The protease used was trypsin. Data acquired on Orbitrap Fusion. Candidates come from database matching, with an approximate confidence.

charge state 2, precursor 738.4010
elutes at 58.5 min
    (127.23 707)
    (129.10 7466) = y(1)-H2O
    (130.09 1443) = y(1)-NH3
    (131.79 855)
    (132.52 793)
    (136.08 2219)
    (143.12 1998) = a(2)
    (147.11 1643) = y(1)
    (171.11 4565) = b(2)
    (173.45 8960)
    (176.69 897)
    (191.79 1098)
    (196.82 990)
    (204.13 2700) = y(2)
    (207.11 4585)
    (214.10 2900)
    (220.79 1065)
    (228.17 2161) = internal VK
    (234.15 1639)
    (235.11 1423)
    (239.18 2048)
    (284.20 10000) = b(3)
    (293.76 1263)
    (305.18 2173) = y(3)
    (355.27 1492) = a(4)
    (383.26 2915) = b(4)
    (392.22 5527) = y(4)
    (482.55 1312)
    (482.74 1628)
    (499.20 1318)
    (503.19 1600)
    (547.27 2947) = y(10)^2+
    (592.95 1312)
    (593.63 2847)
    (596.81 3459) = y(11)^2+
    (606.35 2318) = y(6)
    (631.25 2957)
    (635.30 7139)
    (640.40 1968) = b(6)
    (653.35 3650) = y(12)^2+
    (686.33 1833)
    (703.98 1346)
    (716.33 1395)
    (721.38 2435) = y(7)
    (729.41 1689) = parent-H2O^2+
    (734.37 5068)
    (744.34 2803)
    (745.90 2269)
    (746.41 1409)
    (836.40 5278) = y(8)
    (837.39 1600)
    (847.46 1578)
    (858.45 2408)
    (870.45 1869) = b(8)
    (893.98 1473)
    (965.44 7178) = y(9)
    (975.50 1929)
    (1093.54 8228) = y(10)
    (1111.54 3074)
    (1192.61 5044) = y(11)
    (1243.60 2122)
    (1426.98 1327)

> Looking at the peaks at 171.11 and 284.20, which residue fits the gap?
The distance between the peaks is 113.09, which fits the residue mass of leucine or isoleucine (L/I), 113.08.

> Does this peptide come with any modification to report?
Yes, it carries deamidation on N7.

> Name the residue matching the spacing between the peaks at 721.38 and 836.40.
The gap comes to 115.02. The residue that fits is asparagine (N) with deamidation, residue mass 115.03.

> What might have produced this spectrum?
AVIVKEN(+0.98)DTLSTGK
Conf.: 0.99
Alternative assignments: none found

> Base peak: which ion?
m/z 284.20 = b(3); the first 3 residues (AVI), charge 1+.

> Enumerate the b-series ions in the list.
b2, b3, b4, b6 and b8.

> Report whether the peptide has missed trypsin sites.
1 skipped, after K5.